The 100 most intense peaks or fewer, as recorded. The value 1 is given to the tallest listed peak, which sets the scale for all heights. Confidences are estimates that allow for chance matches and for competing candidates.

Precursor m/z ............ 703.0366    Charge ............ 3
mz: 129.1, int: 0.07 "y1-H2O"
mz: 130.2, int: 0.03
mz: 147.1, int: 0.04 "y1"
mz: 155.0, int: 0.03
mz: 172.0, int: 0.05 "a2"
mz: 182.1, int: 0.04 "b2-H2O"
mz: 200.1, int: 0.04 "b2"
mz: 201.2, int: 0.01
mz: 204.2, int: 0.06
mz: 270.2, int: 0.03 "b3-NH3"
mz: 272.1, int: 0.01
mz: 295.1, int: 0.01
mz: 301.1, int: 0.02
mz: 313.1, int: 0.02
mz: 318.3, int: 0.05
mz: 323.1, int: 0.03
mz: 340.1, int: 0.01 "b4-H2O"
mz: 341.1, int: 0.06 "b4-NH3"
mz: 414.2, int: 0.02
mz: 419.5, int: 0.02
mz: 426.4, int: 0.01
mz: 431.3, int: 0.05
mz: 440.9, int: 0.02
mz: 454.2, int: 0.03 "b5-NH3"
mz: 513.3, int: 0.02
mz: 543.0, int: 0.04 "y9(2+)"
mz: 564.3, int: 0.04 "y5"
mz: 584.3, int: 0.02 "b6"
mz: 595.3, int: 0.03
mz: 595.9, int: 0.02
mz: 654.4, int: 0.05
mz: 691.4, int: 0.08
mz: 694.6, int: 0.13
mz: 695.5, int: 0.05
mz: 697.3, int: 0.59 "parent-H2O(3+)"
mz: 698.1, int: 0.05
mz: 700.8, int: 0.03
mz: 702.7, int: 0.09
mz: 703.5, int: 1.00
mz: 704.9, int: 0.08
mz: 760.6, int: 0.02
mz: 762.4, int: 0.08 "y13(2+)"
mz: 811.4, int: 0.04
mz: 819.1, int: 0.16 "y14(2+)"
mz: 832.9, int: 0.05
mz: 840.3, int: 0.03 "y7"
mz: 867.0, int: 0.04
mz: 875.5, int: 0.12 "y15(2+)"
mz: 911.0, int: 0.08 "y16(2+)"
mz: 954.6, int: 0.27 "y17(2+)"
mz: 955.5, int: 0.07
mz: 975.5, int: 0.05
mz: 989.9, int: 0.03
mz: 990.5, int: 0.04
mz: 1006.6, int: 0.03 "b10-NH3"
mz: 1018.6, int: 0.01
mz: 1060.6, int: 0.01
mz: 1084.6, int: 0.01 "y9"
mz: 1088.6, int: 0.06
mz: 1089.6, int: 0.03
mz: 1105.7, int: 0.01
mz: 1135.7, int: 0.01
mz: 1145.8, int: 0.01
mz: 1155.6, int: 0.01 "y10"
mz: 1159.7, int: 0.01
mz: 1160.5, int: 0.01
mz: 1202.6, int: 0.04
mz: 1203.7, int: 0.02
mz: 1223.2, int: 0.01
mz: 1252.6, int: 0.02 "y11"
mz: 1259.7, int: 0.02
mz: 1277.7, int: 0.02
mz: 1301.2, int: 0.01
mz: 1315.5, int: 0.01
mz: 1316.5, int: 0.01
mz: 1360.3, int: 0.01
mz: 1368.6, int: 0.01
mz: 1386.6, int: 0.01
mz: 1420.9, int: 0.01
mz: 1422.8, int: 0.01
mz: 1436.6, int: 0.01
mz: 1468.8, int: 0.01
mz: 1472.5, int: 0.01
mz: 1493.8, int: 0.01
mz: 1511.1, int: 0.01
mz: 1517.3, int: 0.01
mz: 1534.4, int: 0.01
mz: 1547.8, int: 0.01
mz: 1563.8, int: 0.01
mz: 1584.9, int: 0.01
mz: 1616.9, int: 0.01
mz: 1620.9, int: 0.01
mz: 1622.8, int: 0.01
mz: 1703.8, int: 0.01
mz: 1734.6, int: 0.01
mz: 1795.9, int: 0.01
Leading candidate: QASALIDRPAPFFERSSSK, 99%
Modifications: none | Elemental formula: C93H147N27O29 | Calculated mass: 2106.0858 Da | Bonds covered: 11 of 18

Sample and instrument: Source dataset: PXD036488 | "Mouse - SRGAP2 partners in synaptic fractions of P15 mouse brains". The biological material was derived from Mus musculus. Recorded for this sample: strain: Swiss; material: brain synaptic membrane fraction; time: postnatal day 15; extract: co-immunoprecipitation, on-bead tryptic digest. Protein cleavage by trypsin. The measurements used Orbitrap Fusion as the mass spectrometer and HCD for fragmentation. Fragment masses are of low resolution, good to about 0.5 m/z.